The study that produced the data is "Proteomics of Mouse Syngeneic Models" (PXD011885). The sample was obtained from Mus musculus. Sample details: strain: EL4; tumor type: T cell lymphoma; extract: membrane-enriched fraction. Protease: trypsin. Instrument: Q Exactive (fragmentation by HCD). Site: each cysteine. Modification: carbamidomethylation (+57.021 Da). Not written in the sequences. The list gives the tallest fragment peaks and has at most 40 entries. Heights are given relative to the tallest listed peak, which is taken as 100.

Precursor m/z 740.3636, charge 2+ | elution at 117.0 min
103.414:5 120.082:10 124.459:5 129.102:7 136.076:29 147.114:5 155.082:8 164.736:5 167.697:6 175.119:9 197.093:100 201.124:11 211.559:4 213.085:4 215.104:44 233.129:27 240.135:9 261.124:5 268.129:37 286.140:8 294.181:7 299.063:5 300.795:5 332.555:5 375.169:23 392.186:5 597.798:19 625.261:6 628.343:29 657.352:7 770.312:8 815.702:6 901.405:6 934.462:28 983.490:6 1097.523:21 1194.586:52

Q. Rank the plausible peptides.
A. (ac)-ATAPYNYSYIFK (confidence 99%)

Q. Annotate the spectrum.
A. 147.114 = y1, 294.181 = y2, 657.352 = y5, 934.462 = y7, 1097.523 = y8, 1194.586 = y9, 597.798 = y9²⁺, 215.104 = b2, 286.140 = b3, 129.102 = y1-H2O, 197.093 = b2-H2O, 268.129 = b3-H2O, 233.129 = internal-PY-CO, 261.124 = internal-PY, 375.169 = internal-PYN, 625.261 = internal-PYNYS, 120.082 = immonium F, 136.076 = immonium Y